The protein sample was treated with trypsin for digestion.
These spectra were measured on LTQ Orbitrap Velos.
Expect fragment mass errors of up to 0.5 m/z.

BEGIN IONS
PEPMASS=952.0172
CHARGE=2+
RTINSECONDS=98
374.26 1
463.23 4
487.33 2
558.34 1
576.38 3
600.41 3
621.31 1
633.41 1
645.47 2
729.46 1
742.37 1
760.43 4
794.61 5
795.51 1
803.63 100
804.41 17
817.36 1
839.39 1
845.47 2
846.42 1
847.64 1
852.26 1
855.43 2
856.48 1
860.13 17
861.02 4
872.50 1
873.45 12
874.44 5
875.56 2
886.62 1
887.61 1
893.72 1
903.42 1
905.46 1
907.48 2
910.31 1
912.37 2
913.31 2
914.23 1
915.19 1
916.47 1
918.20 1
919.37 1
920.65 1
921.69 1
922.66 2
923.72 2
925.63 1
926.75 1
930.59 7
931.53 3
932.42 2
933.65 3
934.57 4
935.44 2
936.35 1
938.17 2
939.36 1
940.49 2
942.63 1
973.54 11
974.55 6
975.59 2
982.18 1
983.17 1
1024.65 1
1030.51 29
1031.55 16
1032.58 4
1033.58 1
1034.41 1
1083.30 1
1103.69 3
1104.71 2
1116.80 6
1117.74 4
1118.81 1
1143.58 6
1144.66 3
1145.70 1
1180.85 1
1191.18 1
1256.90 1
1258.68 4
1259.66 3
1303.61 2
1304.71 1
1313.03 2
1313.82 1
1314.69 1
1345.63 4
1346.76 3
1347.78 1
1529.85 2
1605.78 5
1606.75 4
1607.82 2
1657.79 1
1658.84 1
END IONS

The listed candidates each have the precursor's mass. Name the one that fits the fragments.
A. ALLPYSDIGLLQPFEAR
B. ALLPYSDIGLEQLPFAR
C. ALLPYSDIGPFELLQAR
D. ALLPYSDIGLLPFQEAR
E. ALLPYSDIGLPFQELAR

Candidate C: ALLPYSDIGPFELLQAR. How many b and y ions does each candidate match? 16 for A, 16 for B, 21 for C, 16 for D and 16 for E.

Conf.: very high
Peak annotations:
600.41,y5
973.54,y8
1030.51,y9
1143.58,y10
1258.68,y11
1345.63,y12
1605.78,y14
803.63,y14^2
860.13,y15^2
760.43,b7
873.45,b8
930.59,b9
907.48,y16-18^2
855.43,b8-18
912.37,b9-18
856.48,b8-18 isotope
874.44,b8 isotope
931.53,b9 isotope
974.55,y8 isotope
1031.55,y9 isotope
1144.66,y10 isotope
1259.66,y11 isotope
1346.76,y12 isotope
1606.75,y14 isotope